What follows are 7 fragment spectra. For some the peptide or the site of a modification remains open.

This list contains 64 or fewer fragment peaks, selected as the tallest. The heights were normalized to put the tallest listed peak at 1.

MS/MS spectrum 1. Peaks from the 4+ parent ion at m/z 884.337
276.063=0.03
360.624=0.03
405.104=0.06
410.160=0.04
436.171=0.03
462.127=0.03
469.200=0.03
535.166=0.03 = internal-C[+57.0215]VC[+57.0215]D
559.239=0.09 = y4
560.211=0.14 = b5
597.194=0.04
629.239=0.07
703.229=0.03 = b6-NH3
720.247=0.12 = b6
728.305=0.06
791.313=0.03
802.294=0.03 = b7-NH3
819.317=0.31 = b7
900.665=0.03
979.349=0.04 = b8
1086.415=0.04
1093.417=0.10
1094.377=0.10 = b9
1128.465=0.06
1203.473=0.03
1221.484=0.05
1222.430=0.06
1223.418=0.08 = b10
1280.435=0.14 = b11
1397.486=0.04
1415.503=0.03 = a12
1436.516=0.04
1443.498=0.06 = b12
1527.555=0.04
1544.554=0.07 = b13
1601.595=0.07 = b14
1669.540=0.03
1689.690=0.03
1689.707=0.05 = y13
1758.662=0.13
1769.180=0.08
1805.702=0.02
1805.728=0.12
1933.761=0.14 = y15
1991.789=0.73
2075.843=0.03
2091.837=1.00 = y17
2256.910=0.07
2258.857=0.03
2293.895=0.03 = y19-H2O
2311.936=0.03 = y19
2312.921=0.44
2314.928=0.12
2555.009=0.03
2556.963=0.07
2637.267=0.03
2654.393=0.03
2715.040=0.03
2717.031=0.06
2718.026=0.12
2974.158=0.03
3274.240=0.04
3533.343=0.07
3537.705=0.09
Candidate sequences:
1. C[+57.0215]VN[+0.9840]GQC[+57.0215]VC[+57.0215]DEGYTGEDC[+57.0215]SQLRC[+57.0215]PNDC[+57.0215]HSR	probable, 85%
2. anything else	outside chance, 15%
Modified residues: carbamidomethylation on C1, deamidation on N3, carbamidomethylation on C6, carbamidomethylation on C8, carbamidomethylation on C17, carbamidomethylation on C22 and carbamidomethylation on C26 | Elemental formula: C134H208N46O55S6 | Calculated mass: 3533.3217 Da | Bond coverage: 12 of 28 | Protein: Tenascin (TNC, P24821)

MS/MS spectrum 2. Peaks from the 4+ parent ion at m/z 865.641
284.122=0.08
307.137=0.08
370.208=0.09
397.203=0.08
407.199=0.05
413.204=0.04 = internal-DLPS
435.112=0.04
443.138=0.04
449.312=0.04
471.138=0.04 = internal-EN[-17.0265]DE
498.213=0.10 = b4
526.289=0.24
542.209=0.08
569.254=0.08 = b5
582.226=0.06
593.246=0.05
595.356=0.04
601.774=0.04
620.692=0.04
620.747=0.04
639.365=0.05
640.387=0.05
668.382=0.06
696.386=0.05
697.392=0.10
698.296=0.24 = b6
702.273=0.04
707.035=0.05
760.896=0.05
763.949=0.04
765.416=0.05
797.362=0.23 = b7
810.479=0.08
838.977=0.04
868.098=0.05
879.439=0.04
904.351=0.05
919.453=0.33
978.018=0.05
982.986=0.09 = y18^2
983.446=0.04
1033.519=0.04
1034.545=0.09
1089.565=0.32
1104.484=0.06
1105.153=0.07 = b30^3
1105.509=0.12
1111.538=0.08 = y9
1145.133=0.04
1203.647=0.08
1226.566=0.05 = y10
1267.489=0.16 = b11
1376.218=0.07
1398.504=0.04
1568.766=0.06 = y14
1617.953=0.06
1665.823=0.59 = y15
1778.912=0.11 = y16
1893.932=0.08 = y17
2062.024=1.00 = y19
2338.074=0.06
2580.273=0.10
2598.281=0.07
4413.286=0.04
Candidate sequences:
1. SHC[+57.0215]IAEVEN[-17.0265]DEMPADLPSLAADFVESKDVC[+57.0215]K	outside chance, 35%
2. anything else	favoured, 65%

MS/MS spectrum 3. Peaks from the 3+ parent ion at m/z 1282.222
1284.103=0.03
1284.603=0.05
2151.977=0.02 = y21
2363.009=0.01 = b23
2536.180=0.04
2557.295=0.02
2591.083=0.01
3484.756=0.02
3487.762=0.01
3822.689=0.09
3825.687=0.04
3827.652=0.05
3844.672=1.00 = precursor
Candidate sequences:
1. GDQDAGAC[+57.0215]EVNPLAC[+57.0215]LPQAAAC[+57.0215]APDLPAFSHGGFSHN and a sodium ion in place of a proton (+21.982 Da), position not fixed by the fragments	uncertain, 40%
2. anything else	uncertain, 60%

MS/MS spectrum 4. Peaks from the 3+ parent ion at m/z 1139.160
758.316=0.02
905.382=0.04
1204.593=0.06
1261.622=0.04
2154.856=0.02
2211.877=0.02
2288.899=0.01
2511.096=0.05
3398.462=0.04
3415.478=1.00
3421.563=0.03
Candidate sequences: unassigned

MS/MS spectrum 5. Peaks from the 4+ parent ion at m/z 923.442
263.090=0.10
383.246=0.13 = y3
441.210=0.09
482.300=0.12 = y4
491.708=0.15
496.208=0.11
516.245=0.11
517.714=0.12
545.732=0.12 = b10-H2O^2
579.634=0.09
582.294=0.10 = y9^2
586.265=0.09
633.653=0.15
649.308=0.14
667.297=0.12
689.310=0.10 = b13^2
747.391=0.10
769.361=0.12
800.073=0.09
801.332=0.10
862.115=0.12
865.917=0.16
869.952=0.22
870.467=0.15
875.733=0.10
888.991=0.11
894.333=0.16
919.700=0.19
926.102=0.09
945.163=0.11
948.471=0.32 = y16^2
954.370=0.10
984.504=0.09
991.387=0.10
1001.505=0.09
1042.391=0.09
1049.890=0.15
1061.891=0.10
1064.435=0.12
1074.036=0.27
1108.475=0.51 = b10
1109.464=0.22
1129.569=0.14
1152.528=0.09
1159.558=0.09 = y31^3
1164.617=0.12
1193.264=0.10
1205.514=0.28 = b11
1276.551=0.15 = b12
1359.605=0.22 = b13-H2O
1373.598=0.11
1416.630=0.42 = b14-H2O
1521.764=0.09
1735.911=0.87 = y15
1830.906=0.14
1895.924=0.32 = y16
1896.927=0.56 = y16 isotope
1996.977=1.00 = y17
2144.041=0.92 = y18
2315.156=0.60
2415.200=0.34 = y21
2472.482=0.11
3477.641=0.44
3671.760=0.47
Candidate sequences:
1. TLYN[+0.9840]GHSGYNPATGIFTC[+57.0215]PVGGVYYFAYHVHVK	uncertain, 60%
2. TLYNGHSGYN[+0.9840]PATGIFTC[+57.0215]PVGGVYYFAYHVHVK	outside chance, 20%
3. anything else	outside chance, 20%
These differ only in where the modification sits.

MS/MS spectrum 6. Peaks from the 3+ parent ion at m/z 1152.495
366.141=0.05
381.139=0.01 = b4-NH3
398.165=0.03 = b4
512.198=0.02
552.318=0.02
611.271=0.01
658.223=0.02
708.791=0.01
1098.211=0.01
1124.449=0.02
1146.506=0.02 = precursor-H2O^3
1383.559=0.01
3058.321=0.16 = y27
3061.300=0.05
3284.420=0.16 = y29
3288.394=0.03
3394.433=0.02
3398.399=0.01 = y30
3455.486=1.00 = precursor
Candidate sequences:
1. GNPEPPVSGEMDDNSLSPEAC[+57.0215]YEC[+57.0215]KIN[+0.9840]GYPK	uncertain, 40%
2. GNPEPPVSGEMDDN[+0.9840]SLSPEAC[+57.0215]YEC[+57.0215]KINGYPK	outside chance, 10%
3. anything else	uncertain, 50%

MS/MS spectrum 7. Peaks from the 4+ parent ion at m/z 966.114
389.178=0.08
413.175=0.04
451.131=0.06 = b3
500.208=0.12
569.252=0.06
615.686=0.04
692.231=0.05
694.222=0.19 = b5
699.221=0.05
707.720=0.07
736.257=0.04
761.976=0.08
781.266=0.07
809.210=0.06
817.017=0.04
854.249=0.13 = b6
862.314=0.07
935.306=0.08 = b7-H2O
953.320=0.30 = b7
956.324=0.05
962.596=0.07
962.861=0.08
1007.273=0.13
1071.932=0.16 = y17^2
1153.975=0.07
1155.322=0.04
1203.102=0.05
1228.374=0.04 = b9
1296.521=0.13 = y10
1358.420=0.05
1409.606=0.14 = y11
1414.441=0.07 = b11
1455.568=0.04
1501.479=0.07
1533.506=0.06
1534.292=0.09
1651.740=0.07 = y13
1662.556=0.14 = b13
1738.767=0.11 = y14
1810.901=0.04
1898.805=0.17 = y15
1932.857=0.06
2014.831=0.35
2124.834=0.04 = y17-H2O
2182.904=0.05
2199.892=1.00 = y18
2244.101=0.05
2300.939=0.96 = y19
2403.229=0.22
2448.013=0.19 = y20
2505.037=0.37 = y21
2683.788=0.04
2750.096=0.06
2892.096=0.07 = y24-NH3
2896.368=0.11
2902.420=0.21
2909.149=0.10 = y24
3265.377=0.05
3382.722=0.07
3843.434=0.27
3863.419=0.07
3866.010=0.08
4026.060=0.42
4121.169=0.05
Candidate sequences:
1. C[+119.0041]VENEC[+57.0215]VC[+57.0215]DEGFTGEDC[+57.0215]SELIC[+57.0215]PNDC[+57.0215]FDRGR	probable, 85%
2. anything else	outside chance, 15%
Modified residues: cysteinylation on C1, carbamidomethylation on C6, carbamidomethylation on C8, carbamidomethylation on C17, carbamidomethylation on C22 and carbamidomethylation on C26 | Elemental formula: C150H229N45O61S7 | Calculated mass: 3860.4246 Da | Bond coverage: 15 of 30 | Protein: Tenascin (TNC, P24821)

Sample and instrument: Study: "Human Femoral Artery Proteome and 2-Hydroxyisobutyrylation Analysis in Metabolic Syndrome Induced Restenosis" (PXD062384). The sample was obtained from Homo sapiens. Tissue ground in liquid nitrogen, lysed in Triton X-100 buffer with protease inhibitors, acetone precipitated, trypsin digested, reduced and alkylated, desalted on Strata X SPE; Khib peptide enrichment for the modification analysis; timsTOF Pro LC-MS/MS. Digest: trypsin. Instrument for these spectra: timsTOF Pro. The software merged each recognised isotope cluster into one peak at charge 1.